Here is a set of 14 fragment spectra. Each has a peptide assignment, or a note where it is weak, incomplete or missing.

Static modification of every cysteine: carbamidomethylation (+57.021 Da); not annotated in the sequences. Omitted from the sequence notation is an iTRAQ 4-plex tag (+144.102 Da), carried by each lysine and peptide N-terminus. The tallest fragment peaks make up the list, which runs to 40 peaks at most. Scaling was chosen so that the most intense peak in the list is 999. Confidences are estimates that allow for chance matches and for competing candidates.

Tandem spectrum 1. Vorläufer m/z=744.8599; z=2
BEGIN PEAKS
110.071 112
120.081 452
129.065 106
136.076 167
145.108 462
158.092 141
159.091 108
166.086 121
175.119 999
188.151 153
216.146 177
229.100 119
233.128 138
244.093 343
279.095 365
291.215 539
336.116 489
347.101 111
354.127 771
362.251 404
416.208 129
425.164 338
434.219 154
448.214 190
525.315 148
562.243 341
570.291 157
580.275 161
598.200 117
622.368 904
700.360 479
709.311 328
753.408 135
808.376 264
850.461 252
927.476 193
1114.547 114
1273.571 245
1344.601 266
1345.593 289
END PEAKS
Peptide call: ACGEFVFLMDR
ID confidence: 0.99
Calculated monoisotopic mass: 1487.7023 Da
Cleavages seen: 5 of 10
Species: Mus musculus
Fragment annotation: 120.081 [Imm-F]; 145.108 [tag ion]; 158.092 [y1-NH3]; 175.119 [y1]; 188.151 [a1]; 216.146 [b1]; 347.101 [CGE internal]; 562.243 [b4]; 709.311 [b5]; 808.376 [b6]; 927.476 [y7]; 1273.571 [y10]

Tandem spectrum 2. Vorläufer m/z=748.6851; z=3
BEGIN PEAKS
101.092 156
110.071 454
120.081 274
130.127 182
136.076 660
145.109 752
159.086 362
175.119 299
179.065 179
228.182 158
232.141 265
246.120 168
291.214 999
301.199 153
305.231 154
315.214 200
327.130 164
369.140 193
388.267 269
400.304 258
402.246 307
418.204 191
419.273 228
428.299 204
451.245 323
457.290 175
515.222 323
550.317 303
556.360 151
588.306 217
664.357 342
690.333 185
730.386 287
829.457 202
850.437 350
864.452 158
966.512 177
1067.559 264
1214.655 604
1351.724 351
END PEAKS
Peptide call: QSNFSFACLEAQEHCK
ID confidence: 0.60
Alternatives: another sequence or form (prob. 0.40)
Fragment annotation: 110.071 [Imm-H]; 120.081 [Imm-F]; 145.109 [tag ion]; 291.214 [y1]; 451.245 [y2]; 588.306 [y3]; 690.333 [b5-H2O]

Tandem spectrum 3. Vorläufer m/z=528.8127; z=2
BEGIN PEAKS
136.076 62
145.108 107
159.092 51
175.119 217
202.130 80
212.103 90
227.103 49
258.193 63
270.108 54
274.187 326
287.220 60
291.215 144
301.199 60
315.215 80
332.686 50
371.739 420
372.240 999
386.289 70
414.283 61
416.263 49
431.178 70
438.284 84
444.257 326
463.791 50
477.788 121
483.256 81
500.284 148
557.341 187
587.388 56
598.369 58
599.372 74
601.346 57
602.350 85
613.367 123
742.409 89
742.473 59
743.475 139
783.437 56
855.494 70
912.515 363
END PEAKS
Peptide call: GIEIPEVR
ID confidence: 0.99
Calculated monoisotopic mass: 1055.6097 Da
Cleavages seen: 6 of 7
Species: Mus musculus
Fragment annotation: 145.108 [tag ion]; 175.119 [y1]; 202.130 [b1]; 274.187 [y2]; 287.220 [a2]; 315.215 [b2]; 416.263 [a3]; 444.257 [b3]; 483.256 [y4-NH3]; 500.284 [y4]; 557.341 [b4]; 613.367 [y5]; 742.409 [y6]; 783.437 [b6]; 855.494 [y7]

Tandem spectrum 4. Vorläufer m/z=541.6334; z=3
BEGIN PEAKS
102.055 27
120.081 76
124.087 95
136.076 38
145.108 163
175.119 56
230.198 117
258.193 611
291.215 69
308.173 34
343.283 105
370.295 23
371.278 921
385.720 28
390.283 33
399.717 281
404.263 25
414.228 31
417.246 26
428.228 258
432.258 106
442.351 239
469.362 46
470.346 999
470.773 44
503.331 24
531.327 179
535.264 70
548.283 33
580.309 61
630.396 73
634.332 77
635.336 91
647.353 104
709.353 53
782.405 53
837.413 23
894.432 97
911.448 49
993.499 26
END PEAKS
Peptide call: SSLVVVGQEYLER
ID confidence: 0.90
Calculated monoisotopic mass: 1621.8797 Da
Cleavages seen: 9 of 12
Species: Mus musculus
Fragment annotation: 102.055 [Imm-E]; 136.076 [Imm-Y]; 145.108 [tag ion]; 175.119 [y1]; 404.263 [a3]; 417.246 [y3]; 432.258 [b3]; 503.331 [a4]; 531.327 [b4]; 580.309 [y4]; 630.396 [b5]; 709.353 [y5]; 837.413 [y6]; 894.432 [y7]; 993.499 [y8]

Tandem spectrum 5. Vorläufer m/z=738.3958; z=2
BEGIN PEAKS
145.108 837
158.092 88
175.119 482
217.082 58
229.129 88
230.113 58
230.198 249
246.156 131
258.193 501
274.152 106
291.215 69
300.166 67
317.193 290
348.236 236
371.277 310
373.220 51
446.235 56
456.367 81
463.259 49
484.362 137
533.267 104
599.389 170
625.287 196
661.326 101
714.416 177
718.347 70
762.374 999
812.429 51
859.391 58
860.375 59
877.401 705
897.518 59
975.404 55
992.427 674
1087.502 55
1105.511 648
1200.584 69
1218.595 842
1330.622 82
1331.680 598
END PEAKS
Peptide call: ILLDDTQSEAAR
ID confidence: 0.99
Calculated monoisotopic mass: 1474.7749 Da
Cleavages seen: 11 of 11
Species: Mus musculus
Fragment annotation: 145.108 [tag ion]; 158.092 [y1-NH3]; 175.119 [y1]; 217.082 [DT internal]; 229.129 [y2-NH3]; 230.113 [TQ internal]; 230.198 [a1]; 246.156 [y2]; 258.193 [b1]; 300.166 [y3-NH3]; 317.193 [y3]; 371.277 [b2]; 446.235 [y4]; 456.367 [a3]; 484.362 [b3]; 533.267 [y5]; 599.389 [b4]; 661.326 [y6]; 714.416 [b5]; 762.374 [y7]; 859.391 [y8-H2O]; 860.375 [y8-NH3]; 877.401 [y8]; 975.404 [y9-NH3]; 992.427 [y9]; 1087.502 [y10-H2O]; 1105.511 [y10]; 1200.584 [y11-H2O]; 1218.595 [y11]

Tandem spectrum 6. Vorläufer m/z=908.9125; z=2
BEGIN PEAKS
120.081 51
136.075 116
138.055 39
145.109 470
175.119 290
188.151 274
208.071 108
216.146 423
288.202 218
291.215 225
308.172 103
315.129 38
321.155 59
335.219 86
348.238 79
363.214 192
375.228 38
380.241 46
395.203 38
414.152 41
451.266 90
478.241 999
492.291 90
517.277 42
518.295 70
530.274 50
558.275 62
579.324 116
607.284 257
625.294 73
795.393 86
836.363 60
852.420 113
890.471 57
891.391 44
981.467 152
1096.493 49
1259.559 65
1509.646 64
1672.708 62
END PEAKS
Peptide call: YSYYDESQGEIYR
ID confidence: 0.99
Calculated monoisotopic mass: 1815.8073 Da
Cleavages seen: 8 of 12
Species: Mus musculus
Fragment annotation: 136.075 [Imm-Y]; 145.109 [tag ion]; 175.119 [y1]; 308.172 [b1]; 315.129 [QGE internal]; 321.155 [y2-NH3]; 395.203 [b2]; 451.266 [y3]; 530.274 [a3]; 558.275 [b3]; 836.363 [b5]; 852.420 [y7]; 981.467 [y8]; 1096.493 [y9]; 1259.559 [y10]; 1509.646 [y12]

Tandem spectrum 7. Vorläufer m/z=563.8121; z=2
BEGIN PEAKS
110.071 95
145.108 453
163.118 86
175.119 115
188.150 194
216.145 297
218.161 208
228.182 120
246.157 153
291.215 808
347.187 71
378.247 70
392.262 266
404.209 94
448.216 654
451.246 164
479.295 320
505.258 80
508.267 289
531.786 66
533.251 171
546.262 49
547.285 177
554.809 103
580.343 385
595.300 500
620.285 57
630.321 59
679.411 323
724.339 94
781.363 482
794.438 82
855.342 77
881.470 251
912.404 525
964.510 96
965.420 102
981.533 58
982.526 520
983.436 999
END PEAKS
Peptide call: TSDVTSTK
ID confidence: 0.99
Calculated monoisotopic mass: 1125.6121 Da
Cleavages seen: 7 of 7
Species: Mus musculus
Fragment annotation: 145.108 [tag ion]; 218.161 [a1]; 246.157 [b1]; 291.215 [y1]; 392.262 [y2]; 448.216 [b3]; 479.295 [y3]; 547.285 [b4]; 554.809 [p-H2O(2+)]; 580.343 [y4]; 630.321 [b5-H2O]; 679.411 [y5]; 794.438 [y6]; 881.470 [y7]

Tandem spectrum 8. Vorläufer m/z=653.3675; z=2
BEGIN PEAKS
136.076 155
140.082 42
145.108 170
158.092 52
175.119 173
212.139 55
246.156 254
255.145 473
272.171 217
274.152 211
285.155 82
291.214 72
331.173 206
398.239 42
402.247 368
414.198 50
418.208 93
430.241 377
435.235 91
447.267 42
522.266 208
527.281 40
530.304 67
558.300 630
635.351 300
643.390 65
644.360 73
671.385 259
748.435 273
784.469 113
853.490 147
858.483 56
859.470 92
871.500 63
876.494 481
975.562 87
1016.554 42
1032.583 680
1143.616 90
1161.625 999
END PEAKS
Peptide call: EGVQILSYPR
ID confidence: 0.99
Calculated monoisotopic mass: 1304.7210 Da
Cleavages seen: 9 of 9
Species: Mus musculus
Fragment annotation: 136.076 [Imm-Y]; 145.108 [tag ion]; 158.092 [y1-NH3]; 175.119 [y1]; 246.156 [a1]; 255.145 [y2-NH3]; 272.171 [y2]; 274.152 [b1]; 285.155 [GVQ internal]; 331.173 [b2]; 398.239 [GVQI internal]; 402.247 [a3]; 418.208 [y3-NH3]; 430.241 [b3]; 435.235 [y3]; 522.266 [y4]; 530.304 [a4]; 558.300 [b4]; 635.351 [y5]; 643.390 [a5]; 644.360 [p-H2O(2+)]; 671.385 [b5]; 748.435 [y6]; 784.469 [b6]; 853.490 [b7-H2O]; 858.483 [y7-H2O]; 859.470 [y7-NH3]; 871.500 [b7]; 876.494 [y7]; 975.562 [y8]; 1016.554 [b8-H2O]; 1032.583 [y9]

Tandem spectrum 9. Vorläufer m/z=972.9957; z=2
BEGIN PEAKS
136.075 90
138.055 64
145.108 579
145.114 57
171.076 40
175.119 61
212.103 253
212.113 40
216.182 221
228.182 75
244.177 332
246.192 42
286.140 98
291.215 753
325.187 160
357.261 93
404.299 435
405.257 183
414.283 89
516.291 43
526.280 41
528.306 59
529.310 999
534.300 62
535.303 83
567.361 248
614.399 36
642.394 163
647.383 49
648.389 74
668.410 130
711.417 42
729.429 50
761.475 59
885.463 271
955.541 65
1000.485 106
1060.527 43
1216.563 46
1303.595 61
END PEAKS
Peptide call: VLGDLSSEDGCTYLK
ID confidence: 0.99
Calculated monoisotopic mass: 1943.9754 Da
Cleavages seen: 12 of 14
Species: Mus musculus
Fragment annotation: 136.075 [Imm-Y]; 145.108 [tag ion]; 216.182 [a1]; 244.177 [b1]; 286.140 [LGD internal]; 291.215 [y1]; 357.261 [b2]; 404.299 [y2]; 414.283 [b3]; 529.310 [b4]; 567.361 [y3]; 614.399 [a5]; 642.394 [b5]; 668.410 [y4]; 711.417 [b6-H2O]; 729.429 [b6]; 885.463 [y6]; 1000.485 [y7]; 1060.527 [b9]; 1216.563 [y9]; 1303.595 [y10]

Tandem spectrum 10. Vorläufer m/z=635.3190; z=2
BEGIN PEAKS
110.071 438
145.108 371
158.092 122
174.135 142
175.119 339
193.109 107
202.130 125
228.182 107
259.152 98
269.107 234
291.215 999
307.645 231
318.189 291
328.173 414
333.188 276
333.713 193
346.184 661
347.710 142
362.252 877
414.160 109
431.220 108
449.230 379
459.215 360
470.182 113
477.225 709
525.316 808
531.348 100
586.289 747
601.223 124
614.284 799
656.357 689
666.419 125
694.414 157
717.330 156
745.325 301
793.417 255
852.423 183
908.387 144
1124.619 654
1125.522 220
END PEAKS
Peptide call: GGSMHMYAK
ID confidence: 0.99
Calculated monoisotopic mass: 1268.6249 Da
Cleavages seen: 8 of 8
Species: Mus musculus
Fragment annotation: 110.071 [Imm-H]; 145.108 [tag ion]; 174.135 [a1]; 202.130 [b1]; 259.152 [b2]; 269.107 [MH internal]; 291.215 [y1]; 307.645 [b5(2+)]; 318.189 [a3]; 328.173 [b3-H2O]; 346.184 [b3]; 362.252 [y2]; 449.230 [a4]; 459.215 [b4-H2O]; 477.225 [b4]; 525.316 [y3]; 586.289 [a5]; 614.284 [b5]; 656.357 [y4]; 717.330 [a6]; 745.325 [b6]; 793.417 [y5]; 908.387 [b7]

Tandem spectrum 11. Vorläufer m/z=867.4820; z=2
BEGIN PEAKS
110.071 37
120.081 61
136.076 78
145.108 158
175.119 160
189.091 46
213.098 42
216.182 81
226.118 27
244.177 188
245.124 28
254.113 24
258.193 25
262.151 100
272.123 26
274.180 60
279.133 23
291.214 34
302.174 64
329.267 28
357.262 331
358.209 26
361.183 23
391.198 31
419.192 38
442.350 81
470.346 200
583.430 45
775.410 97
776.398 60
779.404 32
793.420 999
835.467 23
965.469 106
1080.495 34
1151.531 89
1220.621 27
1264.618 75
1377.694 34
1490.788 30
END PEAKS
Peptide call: VLILADGDPSSFLSR
ID confidence: 0.99
Calculated monoisotopic mass: 1732.9481 Da
Cleavages seen: 9 of 14
Species: Mus musculus
Fragment annotation: 120.081 [Imm-F]; 145.108 [tag ion]; 175.119 [y1]; 216.182 [a1]; 244.177 [b1]; 245.124 [y2-NH3]; 254.113 [PSS-H2O internal]; 262.151 [y2]; 272.123 [PSS internal]; 329.267 [a2]; 357.262 [b2]; 358.209 [y3-NH3]; 419.192 [PSSF internal]; 442.350 [a3]; 470.346 [b3]; 583.430 [b4]; 775.410 [y7-H2O]; 776.398 [y7-NH3]; 793.420 [y7]; 965.469 [y9]; 1080.495 [y10]; 1151.531 [y11]; 1264.618 [y12]; 1377.694 [y13]; 1490.788 [y14]

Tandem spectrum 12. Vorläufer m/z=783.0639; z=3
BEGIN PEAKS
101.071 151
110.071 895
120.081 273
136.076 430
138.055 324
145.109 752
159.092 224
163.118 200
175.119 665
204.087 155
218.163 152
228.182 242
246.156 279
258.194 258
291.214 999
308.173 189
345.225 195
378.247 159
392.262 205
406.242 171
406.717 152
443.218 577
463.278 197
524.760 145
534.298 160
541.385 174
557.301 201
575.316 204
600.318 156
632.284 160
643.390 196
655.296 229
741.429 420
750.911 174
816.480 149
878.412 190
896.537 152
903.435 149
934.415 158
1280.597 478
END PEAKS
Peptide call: TVMSTMKPGVWWPDMHR
ID confidence: 0.90
Calculated monoisotopic mass: 2346.1679 Da
Cleavages seen: 6 of 16
Species: Mus musculus
Fragment annotation: 110.071 [Imm-H]; 145.109 [tag ion]; 159.092 [Imm-W]; 175.119 [y1]; 218.163 [a1]; 246.156 [b1]; 345.225 [b2]; 443.218 [y3]; 534.298 [b7(2+)]; 632.284 [y10-NH3(2+)]; 655.296 [y5]; 1280.597 [y10]

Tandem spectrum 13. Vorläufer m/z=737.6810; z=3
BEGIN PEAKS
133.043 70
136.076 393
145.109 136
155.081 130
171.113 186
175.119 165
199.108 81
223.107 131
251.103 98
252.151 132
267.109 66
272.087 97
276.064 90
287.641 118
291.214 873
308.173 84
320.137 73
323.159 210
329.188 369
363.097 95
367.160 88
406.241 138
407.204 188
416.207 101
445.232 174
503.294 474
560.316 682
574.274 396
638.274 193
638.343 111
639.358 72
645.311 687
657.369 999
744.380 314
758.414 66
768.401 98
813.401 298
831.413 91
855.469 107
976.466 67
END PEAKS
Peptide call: YHEAVSYSCDPTPGPDK
ID confidence: 0.99
Calculated monoisotopic mass: 2210.0194 Da
Cleavages seen: 13 of 16
Species: Mus musculus
Fragment annotation: 133.043 [Imm-C(cam)]; 136.076 [Imm-Y]; 145.109 [tag ion]; 155.081 [PG internal]; 171.113 [AV internal]; 199.108 [PT internal]; 223.107 [SY-CO internal]; 251.103 [SY internal]; 252.151 [y3(2+)]; 267.109 [HE internal]; 276.064 [CD internal]; 287.641 [b3(2+)]; 291.214 [y1]; 308.173 [b1]; 323.159 [b4(2+)]; 329.188 [y5(2+)]; 363.097 [SCD internal]; 367.160 [PGPD internal]; 406.241 [y2]; 407.204 [b6-H2O(2+)]; 416.207 [b6(2+)]; 445.232 [b2]; 503.294 [y3]; 560.316 [y4]; 574.274 [b3]; 639.358 [y5-H2O]; 645.311 [b4]; 657.369 [y5]; 744.380 [b5]; 758.414 [y6]; 813.401 [b6-H2O]; 831.413 [b6]; 855.469 [y7]; 976.466 [b7-H2O]

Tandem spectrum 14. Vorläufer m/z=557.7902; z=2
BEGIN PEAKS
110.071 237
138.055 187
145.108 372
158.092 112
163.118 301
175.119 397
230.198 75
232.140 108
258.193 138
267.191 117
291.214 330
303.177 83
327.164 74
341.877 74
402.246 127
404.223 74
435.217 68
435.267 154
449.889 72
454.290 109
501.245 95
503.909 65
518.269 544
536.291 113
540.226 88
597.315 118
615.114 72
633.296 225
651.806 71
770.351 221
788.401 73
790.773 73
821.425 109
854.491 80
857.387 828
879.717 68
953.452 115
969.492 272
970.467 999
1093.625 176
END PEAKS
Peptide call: LSHDNTGAR
ID confidence: 0.99
Calculated monoisotopic mass: 1113.5649 Da
Cleavages seen: 8 of 8
Species: Mus musculus
Fragment annotation: 110.071 [Imm-H]; 145.108 [tag ion]; 158.092 [y1-NH3]; 175.119 [y1]; 230.198 [a1]; 258.193 [b1]; 303.177 [y3]; 404.223 [y4]; 435.217 [b7(2+)]; 454.290 [a3]; 501.245 [y5-NH3]; 518.269 [y5]; 597.315 [b4]; 633.296 [y6]; 770.351 [y7]; 857.387 [y8]

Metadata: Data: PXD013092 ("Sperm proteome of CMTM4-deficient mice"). The sample was taken from Mus musculus. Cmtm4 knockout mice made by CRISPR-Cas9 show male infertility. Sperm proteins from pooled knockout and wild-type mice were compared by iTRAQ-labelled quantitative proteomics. Conditions of this sample: material: sperm; itraq mix: Cmtm4 knockout and wild type. Digest: trypsin. The instrument used was Q Exactive.